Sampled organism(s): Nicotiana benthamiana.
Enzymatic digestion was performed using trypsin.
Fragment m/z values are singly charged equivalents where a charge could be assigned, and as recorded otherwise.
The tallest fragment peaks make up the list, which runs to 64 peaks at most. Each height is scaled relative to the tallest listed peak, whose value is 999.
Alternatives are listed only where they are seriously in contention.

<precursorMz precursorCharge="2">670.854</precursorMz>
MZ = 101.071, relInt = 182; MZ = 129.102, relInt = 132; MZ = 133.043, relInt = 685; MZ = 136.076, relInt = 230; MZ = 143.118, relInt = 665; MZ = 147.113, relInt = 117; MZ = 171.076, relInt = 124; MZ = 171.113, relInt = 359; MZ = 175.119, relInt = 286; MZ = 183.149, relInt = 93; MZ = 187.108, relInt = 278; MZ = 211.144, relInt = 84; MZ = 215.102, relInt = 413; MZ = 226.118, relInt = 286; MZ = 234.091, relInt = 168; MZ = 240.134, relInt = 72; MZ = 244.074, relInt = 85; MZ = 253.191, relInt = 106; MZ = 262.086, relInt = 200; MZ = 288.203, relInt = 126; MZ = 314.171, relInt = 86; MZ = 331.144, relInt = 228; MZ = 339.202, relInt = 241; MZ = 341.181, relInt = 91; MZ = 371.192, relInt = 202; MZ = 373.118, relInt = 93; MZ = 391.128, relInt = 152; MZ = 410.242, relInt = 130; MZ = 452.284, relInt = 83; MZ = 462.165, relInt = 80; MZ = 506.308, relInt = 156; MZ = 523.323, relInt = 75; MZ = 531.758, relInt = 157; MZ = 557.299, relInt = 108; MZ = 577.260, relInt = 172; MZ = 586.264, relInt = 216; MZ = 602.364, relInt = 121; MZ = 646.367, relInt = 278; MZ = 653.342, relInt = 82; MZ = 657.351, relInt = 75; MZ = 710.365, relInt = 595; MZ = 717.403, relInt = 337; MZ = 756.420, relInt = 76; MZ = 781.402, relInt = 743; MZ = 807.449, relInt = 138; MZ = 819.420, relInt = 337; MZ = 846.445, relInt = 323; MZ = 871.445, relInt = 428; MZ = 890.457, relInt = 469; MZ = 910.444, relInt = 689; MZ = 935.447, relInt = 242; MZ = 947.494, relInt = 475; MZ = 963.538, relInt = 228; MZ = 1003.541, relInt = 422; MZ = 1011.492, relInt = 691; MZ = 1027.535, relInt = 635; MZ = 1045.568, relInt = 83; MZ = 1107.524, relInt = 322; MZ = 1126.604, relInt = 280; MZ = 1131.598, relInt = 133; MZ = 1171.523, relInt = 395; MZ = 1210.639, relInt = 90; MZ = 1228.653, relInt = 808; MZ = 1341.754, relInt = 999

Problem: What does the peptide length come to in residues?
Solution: Residues: 12.

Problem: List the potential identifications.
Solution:
1. DVVGVDVVM(ox)HVR - confident, 99%

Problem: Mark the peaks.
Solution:
175.12 → y1
187.11 → a2
215.10 → b2
314.17 → b3
371.19 → b4
657.35 → y5
756.42 → y6
807.45 → y7-CH4SO
871.45 → y7
963.54 → y9-CH4SO
1027.54 → y9
1126.60 → y10